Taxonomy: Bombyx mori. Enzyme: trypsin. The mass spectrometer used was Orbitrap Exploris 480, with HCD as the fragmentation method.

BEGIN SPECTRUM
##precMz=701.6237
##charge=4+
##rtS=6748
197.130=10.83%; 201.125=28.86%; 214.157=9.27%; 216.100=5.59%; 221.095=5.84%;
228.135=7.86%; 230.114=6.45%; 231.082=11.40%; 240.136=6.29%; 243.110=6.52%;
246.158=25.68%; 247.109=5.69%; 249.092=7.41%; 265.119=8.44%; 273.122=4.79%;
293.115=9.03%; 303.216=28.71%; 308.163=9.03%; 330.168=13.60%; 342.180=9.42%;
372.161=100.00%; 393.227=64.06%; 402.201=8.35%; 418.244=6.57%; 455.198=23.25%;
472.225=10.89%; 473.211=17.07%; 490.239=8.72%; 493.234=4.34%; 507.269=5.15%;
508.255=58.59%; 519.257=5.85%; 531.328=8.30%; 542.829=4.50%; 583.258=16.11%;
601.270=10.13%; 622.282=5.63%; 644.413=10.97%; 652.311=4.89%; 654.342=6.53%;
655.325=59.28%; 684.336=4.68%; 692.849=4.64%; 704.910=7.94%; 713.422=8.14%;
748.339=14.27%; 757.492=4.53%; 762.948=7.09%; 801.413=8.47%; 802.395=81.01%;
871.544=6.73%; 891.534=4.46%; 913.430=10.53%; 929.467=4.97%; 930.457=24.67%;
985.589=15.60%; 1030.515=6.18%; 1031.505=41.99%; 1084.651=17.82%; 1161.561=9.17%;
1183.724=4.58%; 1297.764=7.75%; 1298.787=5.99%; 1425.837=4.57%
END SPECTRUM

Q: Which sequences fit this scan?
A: SLEYESQGQGSIVQNVVNNLIIDKR - 99%

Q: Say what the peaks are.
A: 201.125 [b2] | 243.110 [internal GQG] | 273.122 [internal SQG] | 303.216 [y2] | 330.168 [b3] | 342.180 [internal VQN] | 418.244 [y3] | 493.234 [b4] | 531.328 [y4] | 542.829 [y9(2+)] | 622.282 [b5] | 644.413 [y5] | 704.910 [y12-NH3(2+)] | 713.422 [y12(2+)] | 757.492 [y6] | 762.948 [y13(2+)] | 871.544 [y7] | 891.534 [y16(2+)] | 985.589 [y8] | 1084.651 [y9] | 1183.724 [y10] | 1297.764 [y11] | 1425.837 [y12]
Further peaks fit a co-eluting peptide: QIMTQFFNFAR, 2+, precursor 701.85. Ions: 246.158 [y2] | 393.227 [y3] | 507.269 [y4] | 654.342 [y5] | 801.413 [y6] | 929.467 [y7] | 1030.515 [y8] | 1161.561 [y9]